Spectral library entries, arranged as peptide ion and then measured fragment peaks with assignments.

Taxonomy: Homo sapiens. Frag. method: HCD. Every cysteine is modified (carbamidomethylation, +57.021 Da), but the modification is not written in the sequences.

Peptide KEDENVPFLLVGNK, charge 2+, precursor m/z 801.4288
101.071 10
101.107 5 a1
102.055 6 immonium E
110.071 19
115.086 8
120.081 48 immonium F
127.086 20
129.102 100 y1-H2O
130.086 11 y1-NH3
136.075 17
141.102 8
143.081 23
143.117 6
147.077 9
147.112 24 y1
155.081 21
157.097 6
167.081 5
169.097 7
171.076 43
171.112 6
173.128 8
175.119 9
183.076 5
183.149 8
185.091 6
186.123 6
188.103 5
193.097 6
197.128 6
201.122 7
212.103 6
218.113 12
221.092 5
222.123 6
226.118 19
228.133 6
240.134 19 b2-H2O
240.170 6
242.113 12
242.149 5
244.127 8 y2-NH3
244.164 7
245.129 10
258.144 11 b2
261.156 14 y2
263.139 12
268.128 11
278.113 6
283.140 15
299.171 5
301.151 5 y3-NH3
318.177 49 y3
325.150 7
334.176 11
339.166 5
341.217 9
358.211 13 PFL internal
359.118 5 DEN internal
373.170 12 b3
385.189 8
397.186 6
413.183 17
417.245 31 y4
458.187 6 DENV internal
470.206 44
471.296 16 PFLL internal
502.212 7 b4
530.329 20 y5
555.292 5
570.362 12 PFLLV internal
599.225 13 b5-NH3
616.253 6 b5
643.414 9 y6
670.303 5
687.328 18 a6
697.314 6 b6-H2O
698.298 12 b6-NH3
707.369 6
715.324 32 b6
779.396 5
783.390 7
792.923 7 prec-NH3^2
793.408 7
828.406 6
887.536 67 y8
942.423 5 b8-NH3
959.450 8 b8
986.593 6 y9
1072.521 14 b9
1075.580 9
1153.617 6
1185.606 15 b10
1186.627 8
1230.643 5
1284.668 7 b11
1344.726 9 y12
1345.706 5
1473.724 5
1474.725 5
P(correct): 0.99